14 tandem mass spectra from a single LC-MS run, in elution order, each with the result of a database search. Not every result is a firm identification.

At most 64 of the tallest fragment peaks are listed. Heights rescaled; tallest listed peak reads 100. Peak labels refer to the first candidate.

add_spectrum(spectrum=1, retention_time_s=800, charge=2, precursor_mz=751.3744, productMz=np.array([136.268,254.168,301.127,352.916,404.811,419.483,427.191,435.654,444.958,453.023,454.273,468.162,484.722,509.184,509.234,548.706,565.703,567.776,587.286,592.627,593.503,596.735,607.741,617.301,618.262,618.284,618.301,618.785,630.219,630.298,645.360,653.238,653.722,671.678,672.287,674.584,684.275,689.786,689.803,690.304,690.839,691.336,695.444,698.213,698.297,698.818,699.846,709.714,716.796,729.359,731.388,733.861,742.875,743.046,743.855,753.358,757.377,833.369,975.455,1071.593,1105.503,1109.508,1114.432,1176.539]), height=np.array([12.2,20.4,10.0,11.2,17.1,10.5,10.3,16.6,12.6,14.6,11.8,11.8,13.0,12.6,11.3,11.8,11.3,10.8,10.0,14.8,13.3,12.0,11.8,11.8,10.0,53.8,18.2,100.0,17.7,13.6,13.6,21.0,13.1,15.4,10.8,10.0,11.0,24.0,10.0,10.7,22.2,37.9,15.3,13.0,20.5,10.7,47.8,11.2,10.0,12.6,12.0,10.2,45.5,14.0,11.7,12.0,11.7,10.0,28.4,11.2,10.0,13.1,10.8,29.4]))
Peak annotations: nothing assigned
Top candidate: no confident match

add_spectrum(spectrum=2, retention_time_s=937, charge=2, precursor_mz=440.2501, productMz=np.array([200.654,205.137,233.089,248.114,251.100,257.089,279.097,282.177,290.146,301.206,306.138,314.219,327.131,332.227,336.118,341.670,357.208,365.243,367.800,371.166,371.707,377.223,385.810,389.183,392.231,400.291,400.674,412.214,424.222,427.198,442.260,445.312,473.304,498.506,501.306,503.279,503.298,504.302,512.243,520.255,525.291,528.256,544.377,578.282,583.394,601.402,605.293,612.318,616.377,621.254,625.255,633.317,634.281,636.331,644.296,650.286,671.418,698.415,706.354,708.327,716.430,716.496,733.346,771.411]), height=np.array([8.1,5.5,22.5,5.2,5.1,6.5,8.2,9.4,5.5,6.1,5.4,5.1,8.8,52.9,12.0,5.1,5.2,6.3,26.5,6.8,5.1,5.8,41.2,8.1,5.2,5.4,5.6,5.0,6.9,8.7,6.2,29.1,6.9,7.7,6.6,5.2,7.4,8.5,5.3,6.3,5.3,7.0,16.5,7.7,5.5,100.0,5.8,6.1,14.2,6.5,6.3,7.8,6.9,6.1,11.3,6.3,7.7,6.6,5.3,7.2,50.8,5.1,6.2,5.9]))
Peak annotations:
- a2, 251.100
- b2, 279.097
- y5 2+, 301.206
- y2-H2O, 314.219
- y2, 332.227
- b3, 336.118
- y3, 445.312
- y4, 544.377
- y5, 601.402
- y6-H2O, 698.415
- y6, 716.430
Top candidate: YDGVIK(cam)K
Match confidence: 60%
Other contenders: YDGVIKK(cam), probability 10%; another sequence or form, probability 30%
Same sequence; the site is what is uncertain.

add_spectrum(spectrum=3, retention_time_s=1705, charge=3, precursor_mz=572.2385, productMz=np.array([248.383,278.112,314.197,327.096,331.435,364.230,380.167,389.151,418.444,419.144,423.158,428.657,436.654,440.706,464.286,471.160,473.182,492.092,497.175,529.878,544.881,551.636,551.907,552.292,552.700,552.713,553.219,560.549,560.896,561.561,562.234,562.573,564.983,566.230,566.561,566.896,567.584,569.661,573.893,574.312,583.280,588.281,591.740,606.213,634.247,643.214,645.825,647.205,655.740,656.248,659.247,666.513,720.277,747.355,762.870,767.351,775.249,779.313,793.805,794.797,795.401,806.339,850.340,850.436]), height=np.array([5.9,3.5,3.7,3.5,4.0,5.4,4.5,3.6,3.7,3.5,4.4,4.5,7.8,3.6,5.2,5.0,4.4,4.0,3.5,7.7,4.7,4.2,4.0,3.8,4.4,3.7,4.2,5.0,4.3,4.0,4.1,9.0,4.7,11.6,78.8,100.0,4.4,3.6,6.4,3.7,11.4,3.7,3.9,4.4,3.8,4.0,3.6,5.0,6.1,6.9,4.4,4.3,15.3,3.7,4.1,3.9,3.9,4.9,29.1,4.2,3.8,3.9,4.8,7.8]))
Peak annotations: nothing assigned
Top candidate: not identified

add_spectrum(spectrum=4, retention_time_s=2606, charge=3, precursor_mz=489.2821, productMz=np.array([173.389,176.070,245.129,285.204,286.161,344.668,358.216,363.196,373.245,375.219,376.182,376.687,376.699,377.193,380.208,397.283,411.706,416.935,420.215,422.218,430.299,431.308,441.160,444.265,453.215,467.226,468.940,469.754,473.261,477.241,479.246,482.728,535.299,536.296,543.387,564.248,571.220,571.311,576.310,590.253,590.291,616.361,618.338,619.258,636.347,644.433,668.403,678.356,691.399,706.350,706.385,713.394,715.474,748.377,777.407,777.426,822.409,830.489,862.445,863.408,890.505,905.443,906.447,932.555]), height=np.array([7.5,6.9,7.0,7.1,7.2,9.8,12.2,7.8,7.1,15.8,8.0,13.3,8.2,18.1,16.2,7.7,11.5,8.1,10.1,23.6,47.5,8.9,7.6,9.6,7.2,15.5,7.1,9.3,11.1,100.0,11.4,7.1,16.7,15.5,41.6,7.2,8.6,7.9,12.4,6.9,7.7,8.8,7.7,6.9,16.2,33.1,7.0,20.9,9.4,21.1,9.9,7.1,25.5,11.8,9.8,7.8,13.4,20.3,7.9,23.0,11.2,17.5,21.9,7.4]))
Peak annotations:
- internal-LAIV, 397.283
- b7 2+, 411.706
- b3, 422.218
- y4, 430.299
- internal-HITD, 467.226
- b4, 535.299
- y5, 543.387
- b5-H2O, 618.338
- b5, 636.347
- y6, 644.433
- y7, 715.474
- b7, 822.409
- y8, 830.489
- b8-H2O, 905.443
- b8-NH3, 906.447
Top candidate: (cam)-VQHITDATLAIVK
Match confidence: 40%
Other contenders: VQH(cam)ITDATLAIVK, probability 30%; another sequence or form, probability 30%
Same sequence; the site is what is uncertain.

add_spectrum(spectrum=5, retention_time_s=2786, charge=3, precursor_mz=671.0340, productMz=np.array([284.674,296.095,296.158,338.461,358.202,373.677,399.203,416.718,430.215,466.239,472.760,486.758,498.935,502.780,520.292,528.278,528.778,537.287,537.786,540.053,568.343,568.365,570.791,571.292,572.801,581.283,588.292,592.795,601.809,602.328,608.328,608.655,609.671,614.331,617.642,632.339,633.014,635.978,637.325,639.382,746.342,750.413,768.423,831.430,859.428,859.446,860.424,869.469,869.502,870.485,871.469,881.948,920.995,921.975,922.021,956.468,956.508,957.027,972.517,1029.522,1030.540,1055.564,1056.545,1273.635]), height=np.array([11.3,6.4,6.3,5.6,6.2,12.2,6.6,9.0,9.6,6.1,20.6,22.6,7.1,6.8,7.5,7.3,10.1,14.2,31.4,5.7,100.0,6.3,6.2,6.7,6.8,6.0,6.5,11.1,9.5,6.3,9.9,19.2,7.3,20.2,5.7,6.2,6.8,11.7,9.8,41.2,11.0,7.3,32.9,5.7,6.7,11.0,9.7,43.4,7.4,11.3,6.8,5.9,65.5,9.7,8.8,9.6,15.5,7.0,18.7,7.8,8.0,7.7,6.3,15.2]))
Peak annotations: nothing assigned
Top candidate: unidentified

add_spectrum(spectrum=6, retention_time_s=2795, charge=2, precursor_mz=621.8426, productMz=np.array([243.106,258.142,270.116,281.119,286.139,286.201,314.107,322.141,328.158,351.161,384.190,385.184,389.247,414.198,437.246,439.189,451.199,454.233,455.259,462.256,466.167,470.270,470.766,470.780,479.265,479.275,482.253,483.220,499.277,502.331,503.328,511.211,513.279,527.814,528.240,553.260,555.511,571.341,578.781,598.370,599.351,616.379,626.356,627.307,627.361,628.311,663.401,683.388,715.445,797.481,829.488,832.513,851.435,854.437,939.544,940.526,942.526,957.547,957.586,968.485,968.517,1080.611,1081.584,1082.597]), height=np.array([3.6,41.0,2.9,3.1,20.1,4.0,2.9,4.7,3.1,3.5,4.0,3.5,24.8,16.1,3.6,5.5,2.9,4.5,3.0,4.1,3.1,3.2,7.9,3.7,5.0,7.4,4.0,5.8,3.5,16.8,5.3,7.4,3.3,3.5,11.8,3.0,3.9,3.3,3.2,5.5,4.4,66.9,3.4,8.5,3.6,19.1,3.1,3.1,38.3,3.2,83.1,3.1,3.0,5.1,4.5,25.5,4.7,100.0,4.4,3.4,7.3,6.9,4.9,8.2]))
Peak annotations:
- a2, 258.142
- b2, 286.139
- y3, 389.247
- b3, 414.198
- internal-LQNV, 455.259
- y8-H2O 2+, 470.270
- y8-NH3 2+, 470.766
- y8 2+, 479.275
- y4, 502.331
- b4-NH3, 511.211
- b4, 528.240
- y5-H2O, 598.370
- y5-NH3, 599.351
- y5, 616.379
- b5, 627.307
- y6, 715.445
- y7, 829.488
- b7, 854.437
- y8-H2O, 939.544
- y8-NH3, 940.526
- y8, 957.547
Top candidate: (cam)-DLQNVNITLR
Match confidence: 65%
Other contenders: D(cam)LQNVNITLR, probability 5%; another sequence or form, probability 30%
Same sequence; the site is what is uncertain.

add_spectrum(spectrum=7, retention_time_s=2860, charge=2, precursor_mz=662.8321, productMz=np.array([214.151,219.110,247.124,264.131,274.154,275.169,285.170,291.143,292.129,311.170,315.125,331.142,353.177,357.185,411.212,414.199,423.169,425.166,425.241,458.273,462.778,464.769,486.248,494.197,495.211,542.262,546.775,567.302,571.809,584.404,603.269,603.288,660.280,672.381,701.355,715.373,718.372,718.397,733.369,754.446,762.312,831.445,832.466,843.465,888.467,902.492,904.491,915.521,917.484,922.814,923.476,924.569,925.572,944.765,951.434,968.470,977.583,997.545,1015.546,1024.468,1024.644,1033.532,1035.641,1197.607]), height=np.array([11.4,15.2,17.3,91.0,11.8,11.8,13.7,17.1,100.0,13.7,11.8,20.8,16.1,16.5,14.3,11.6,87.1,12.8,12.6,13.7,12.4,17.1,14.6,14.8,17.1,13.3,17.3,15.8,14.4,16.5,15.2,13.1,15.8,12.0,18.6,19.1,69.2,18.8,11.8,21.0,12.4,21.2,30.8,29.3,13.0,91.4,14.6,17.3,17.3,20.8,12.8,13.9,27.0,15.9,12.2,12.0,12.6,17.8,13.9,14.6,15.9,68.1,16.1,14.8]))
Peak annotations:
- a2, 264.131
- y2, 275.169
- b2, 292.129
- b3, 423.169
- y6, 718.372
- y8, 902.492
- y9, 1033.532
Top candidate: (cam)-SFMALSQDIQK
Match confidence: 70%
Other contenders: another sequence or form, probability 30%

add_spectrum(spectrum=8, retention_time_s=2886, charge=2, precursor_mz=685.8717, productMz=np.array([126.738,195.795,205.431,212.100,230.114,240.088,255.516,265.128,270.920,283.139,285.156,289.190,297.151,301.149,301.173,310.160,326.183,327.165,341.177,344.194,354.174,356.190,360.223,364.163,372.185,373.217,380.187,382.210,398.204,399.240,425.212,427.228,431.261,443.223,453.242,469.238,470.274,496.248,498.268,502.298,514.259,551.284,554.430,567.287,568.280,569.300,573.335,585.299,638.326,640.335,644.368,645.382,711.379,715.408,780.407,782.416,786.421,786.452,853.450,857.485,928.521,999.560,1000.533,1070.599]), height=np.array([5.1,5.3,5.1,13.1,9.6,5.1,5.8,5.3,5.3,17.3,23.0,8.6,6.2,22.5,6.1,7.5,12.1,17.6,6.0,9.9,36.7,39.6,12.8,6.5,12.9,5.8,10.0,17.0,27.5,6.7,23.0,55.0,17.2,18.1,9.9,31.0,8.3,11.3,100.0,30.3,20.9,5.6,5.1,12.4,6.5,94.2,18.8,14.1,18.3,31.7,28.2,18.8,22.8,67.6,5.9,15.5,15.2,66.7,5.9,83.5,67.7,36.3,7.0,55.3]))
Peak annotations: nothing assigned
Top candidate: no peptide assigned

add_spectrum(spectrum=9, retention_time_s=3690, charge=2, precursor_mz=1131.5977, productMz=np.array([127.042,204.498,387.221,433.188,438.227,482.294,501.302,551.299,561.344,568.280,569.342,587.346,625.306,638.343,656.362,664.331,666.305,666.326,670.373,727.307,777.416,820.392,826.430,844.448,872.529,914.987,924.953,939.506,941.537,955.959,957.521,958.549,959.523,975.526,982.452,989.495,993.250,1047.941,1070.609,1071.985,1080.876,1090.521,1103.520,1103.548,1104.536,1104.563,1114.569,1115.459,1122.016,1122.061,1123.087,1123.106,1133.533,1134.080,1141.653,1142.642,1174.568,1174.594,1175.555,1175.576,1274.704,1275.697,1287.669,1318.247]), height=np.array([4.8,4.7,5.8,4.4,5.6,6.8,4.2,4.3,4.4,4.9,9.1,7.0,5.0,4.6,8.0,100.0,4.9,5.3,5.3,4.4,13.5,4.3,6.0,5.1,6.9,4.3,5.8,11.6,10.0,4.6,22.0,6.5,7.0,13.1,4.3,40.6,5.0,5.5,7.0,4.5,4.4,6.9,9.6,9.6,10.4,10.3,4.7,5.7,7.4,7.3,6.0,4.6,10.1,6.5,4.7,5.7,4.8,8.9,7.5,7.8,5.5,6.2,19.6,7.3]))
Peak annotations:
- b4, 387.221
- b5-H2O, 482.294
- b6, 587.346
- b7-H2O, 656.362
- y5, 664.331
- y6, 777.416
- b9-H2O, 844.448
- b10-H2O, 957.521
- b10, 975.526
- y8, 989.495
- b11-H2O, 1070.609
- y9, 1103.548
- p-NH3 2+, 1123.087
- b12-H2O, 1141.653
- y10, 1174.568
- y11, 1287.669
Top candidate: SLSVLSSSTIIANPDIPE(cam)AYK
Match confidence: 30%
Other contenders: another sequence or form, probability 70%

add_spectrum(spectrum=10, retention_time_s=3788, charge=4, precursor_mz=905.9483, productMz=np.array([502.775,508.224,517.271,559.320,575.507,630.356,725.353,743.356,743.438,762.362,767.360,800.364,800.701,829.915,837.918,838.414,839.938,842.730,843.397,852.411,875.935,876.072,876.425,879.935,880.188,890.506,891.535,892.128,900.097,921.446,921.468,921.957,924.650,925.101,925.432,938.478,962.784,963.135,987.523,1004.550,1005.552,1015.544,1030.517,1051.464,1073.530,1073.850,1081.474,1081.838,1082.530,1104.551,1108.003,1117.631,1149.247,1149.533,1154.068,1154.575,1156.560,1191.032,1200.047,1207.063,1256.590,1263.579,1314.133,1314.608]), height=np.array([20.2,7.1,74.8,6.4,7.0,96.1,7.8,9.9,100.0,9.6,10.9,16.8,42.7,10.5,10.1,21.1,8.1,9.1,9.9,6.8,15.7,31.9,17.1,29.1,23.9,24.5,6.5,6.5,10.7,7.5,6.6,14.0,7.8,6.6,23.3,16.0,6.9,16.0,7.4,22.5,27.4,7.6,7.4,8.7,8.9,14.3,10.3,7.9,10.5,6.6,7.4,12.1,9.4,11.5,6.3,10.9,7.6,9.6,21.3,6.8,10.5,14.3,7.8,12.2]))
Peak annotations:
- y8 2+, 502.775
- y4, 517.271
- y9 2+, 559.320
- y5, 630.356
- y6, 743.438
- b15 2+, 800.364
- y14 2+, 837.918
- y7, 890.506
- y8-NH3, 987.523
- y8, 1004.550
- y8 13C, 1005.552
- y9, 1117.631
Top candidate: (cam)-MTIAGTTDTPTDVTHHPIPSEEDINFILNEVR
Match confidence: 20%
Other contenders: MTIAGTTDTPTDVTH(cam)HPIPSEEDINFILNEVR, probability 5%; another sequence or form, probability 75%
Same sequence; the site is what is uncertain.

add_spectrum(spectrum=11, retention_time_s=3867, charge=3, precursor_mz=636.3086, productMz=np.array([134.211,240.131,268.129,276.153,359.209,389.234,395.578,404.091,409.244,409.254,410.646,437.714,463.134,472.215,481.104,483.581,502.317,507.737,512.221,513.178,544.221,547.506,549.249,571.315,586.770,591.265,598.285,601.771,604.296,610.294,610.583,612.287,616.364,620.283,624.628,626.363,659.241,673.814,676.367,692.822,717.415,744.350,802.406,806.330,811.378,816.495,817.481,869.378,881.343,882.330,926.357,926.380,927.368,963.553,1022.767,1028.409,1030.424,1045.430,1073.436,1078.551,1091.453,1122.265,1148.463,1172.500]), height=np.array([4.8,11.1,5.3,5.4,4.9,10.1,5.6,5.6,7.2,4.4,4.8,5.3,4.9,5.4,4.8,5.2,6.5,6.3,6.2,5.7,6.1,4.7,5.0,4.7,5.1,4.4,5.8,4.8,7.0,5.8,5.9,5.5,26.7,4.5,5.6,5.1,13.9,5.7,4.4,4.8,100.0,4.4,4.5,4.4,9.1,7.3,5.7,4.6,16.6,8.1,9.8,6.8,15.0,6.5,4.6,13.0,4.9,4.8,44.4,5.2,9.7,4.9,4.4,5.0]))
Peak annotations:
- b2-H2O, 268.129
- y2, 276.153
- y6 2+, 359.209
- y3, 389.234
- y4, 502.317
- b5-H2O, 549.249
- y5, 616.364
- y6, 717.415
- y14-H2O 2+, 802.406
- y7, 816.495
- b8-H2O, 926.357
- y8, 963.553
- b9-H2O, 1073.436
- b9, 1091.453
- b10-H2O, 1172.500
Top candidate: (cam)-EVGSHFDDFVTNLIEK
Match confidence: 25%
Other contenders: EVGSH(cam)FDDFVTNLIEK, probability 10%; another sequence or form, probability 65%
Same sequence; the site is what is uncertain.

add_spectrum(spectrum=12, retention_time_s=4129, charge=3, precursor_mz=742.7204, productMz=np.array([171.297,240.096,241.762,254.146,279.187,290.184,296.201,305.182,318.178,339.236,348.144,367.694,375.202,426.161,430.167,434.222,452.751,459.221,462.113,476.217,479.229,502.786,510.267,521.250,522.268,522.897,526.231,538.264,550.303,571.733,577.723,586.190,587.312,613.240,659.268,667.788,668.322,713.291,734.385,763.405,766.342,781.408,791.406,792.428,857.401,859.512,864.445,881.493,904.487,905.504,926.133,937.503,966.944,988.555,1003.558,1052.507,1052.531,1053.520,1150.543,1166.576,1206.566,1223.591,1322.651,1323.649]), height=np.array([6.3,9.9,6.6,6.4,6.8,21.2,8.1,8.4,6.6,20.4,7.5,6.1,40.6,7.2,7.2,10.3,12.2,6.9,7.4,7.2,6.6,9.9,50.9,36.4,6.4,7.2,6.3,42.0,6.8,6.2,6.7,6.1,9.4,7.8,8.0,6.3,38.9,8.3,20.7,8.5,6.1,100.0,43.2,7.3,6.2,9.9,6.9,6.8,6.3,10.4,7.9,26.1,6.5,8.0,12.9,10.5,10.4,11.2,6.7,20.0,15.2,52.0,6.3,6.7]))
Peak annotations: nothing assigned
Top candidate: no confident match

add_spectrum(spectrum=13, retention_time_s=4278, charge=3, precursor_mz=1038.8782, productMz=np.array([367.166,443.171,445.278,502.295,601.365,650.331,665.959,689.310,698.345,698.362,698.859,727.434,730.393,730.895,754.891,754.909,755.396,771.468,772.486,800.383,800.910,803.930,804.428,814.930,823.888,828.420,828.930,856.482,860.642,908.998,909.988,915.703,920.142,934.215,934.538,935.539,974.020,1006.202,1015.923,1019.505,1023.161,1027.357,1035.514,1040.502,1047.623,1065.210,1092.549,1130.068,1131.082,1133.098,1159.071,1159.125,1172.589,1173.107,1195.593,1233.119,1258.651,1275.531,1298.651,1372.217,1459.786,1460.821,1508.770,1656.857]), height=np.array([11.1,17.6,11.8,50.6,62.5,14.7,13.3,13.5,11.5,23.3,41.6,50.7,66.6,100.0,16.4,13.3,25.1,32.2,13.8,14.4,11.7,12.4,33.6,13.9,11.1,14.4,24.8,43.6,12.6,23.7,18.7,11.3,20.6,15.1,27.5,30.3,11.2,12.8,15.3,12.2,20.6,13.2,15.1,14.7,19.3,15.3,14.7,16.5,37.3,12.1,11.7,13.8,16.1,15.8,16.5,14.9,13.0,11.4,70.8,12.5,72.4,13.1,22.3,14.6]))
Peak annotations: nothing assigned
Top candidate: no reliable match

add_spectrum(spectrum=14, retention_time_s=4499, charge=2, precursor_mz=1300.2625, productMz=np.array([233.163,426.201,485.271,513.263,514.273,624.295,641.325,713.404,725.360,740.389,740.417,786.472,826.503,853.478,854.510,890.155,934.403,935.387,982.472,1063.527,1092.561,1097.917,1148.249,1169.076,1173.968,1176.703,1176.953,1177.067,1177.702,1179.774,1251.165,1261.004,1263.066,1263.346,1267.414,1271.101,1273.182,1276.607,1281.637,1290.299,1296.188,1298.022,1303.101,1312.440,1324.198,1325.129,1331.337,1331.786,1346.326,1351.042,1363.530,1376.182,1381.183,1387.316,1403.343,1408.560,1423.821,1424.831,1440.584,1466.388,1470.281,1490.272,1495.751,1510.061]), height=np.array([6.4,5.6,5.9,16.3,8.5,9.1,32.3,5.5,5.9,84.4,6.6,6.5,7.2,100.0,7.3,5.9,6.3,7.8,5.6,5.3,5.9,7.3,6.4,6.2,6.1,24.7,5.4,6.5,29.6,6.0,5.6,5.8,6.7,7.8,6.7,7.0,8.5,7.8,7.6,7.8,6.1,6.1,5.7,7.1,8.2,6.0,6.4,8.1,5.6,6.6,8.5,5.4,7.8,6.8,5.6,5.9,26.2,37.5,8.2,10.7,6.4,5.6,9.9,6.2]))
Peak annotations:
- a5, 485.271
- b5, 513.263
- b6-NH3, 624.295
- b6, 641.325
- b7, 740.389
- y7, 786.472
- b8, 853.478
- b11, 1176.703
- y23-H2O 2+, 1177.702
- y14, 1423.821
- y14 13C, 1424.831
Top candidate: (cam)-GIEGVQVIPLIPGAGEIIIADNIIK
Match confidence: 40%
Other contenders: another sequence or form, probability 60%

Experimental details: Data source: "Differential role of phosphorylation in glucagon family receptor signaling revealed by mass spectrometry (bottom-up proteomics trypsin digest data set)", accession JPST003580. Source species: Homo sapiens. The enzyme used for digestion was trypsin.